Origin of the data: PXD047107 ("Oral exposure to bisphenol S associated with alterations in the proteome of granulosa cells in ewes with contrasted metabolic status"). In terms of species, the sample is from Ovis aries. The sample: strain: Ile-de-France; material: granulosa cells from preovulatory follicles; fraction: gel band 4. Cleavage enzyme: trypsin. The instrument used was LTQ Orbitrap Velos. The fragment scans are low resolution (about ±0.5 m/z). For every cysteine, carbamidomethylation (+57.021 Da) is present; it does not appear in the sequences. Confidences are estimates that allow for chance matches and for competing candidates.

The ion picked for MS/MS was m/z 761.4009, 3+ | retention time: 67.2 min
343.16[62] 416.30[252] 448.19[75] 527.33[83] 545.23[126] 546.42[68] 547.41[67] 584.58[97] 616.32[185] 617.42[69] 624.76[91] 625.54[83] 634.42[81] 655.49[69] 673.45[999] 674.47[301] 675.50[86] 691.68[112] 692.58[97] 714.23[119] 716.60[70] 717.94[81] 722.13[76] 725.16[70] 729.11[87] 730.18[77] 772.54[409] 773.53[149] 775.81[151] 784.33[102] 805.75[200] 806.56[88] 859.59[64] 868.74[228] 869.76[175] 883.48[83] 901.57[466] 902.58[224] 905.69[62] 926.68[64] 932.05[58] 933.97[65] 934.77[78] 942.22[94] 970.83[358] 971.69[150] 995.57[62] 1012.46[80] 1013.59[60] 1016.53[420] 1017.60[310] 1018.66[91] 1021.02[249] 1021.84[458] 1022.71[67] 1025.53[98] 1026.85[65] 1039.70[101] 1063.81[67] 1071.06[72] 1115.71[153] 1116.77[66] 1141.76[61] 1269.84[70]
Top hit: no reliable match